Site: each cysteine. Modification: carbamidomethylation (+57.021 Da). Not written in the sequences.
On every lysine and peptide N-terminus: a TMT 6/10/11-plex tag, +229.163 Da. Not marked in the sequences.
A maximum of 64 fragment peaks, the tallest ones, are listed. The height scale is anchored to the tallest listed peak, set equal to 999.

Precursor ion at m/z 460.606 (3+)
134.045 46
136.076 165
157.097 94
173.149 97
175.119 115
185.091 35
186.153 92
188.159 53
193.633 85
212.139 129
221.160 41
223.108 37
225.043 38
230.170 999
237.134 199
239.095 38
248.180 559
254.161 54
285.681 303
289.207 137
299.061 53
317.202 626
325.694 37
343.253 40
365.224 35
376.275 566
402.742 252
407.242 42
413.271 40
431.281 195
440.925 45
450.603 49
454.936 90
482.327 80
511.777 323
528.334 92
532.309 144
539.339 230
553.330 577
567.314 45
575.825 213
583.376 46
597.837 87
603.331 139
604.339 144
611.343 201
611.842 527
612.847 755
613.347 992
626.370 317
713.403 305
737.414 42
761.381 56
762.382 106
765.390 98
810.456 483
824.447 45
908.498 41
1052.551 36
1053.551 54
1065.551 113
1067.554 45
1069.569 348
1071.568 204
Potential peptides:
#1 SPRPSSYK	almost certain
Molecular formula: C56[13C]8H104N14[15N]2O17
Calculated mass: 1378.7974 Da
Bonds covered: 6 of 7
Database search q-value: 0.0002
Protein: Plasminogen (PLG, P00747)
Location: 627-634
Ions assigned: {"376.28": "y1", "539.34": "y2", "626.37": "y3", "713.40": "y4", "810.46": "y5", "532.31": "y7^2", "317.20": "b1", "285.68": "b3^2", "553.33": "b3-17", "325.69": "b4-17^2", "737.41": "b5-17", "824.45": "b6-17", "289.21": "a1", "454.94": "precursor-17^3", "136.08": "imm(Y)", "230.17": "cleaved tag"}

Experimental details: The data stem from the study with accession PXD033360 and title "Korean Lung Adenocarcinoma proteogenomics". This one is from Homo sapiens. Experimental condition: material: lung tissue; clinical group: never-smoker lung adenocarcinoma without EGFR or ALK alteration; extract: tryptic peptides, high-pH reversed-phase fraction, global proteome; fraction: 4. Digestion protease: trypsin. MS2 spectra: HCD, acquired on Q Exactive.